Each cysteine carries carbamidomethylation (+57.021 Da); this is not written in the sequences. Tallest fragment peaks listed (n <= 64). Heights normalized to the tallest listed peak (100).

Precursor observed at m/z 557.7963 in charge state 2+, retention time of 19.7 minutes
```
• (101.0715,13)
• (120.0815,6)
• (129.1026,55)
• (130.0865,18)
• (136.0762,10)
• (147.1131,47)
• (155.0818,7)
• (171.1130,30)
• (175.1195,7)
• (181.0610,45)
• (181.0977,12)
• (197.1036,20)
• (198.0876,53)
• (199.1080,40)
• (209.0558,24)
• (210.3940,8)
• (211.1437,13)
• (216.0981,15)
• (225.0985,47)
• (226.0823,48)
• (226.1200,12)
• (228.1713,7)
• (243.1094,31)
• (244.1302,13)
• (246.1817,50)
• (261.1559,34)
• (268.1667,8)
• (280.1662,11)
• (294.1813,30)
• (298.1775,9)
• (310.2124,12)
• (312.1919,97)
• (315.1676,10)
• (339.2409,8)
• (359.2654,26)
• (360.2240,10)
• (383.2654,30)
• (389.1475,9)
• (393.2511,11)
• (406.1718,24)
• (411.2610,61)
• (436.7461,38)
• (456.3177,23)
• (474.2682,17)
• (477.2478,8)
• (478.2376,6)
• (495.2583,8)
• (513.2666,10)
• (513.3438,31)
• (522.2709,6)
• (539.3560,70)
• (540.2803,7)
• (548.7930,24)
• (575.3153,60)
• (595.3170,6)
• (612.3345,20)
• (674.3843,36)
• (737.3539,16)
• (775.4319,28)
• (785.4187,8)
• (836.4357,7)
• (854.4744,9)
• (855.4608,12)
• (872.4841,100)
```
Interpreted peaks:
  872.4841 y8
  575.3153 y5
  129.1026 y1-H2O
  226.0823 b2-NH3
  147.1131 y1
  225.0985 b2-H2O
  436.7461 y8 2+
  674.3843 y6
  261.1559 y2
  243.1094 b2
  775.4319 y7
  548.7930 precursor-H2O 2+
  612.3345 PTVTNV internal
  130.0865 y1-NH3
  474.2682 y4
  737.3539 b7-H2O
  244.1302 y2-NH3
  101.0715 a1
  855.4608 y8-NH3
  280.1662 PTV-H2O internal
  360.2240 y3
  513.2666 PTVTN internal
  315.1676 VTN internal
  298.1775 PTV internal
  854.4744 y8-H2O
  540.2803 b5
  522.2709 b5-H2O
Top candidate: QNPTVTNVNK (0.99)
Chemical formula: C46H79N15O17; Precursor error: +0.2 ppm; Backbone bonds with an ion: 8 of 9; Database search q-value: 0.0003; Source protein: Alcohol dehydrogenase (CD630_30060, Q184J7); Position in protein: 68-77; Taxon: Clostridioides difficile

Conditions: Organism: Clostridioides difficile 630. Spore protein pellets in 8 M urea/100 mM NH4HCO3, sonicated, reduced (TCEP), alkylated (iodoacetamide), digested with Lys-C then trypsin, C18 desalted; nLC-1000 coupled to Q Exactive HF, DDA. The sample: strain: 630; material: spores; extract: total spore proteins, urea 8 M. Digestion of the proteins employed trypsin. Fragmentation: HCD; instrument: Q Exactive HF.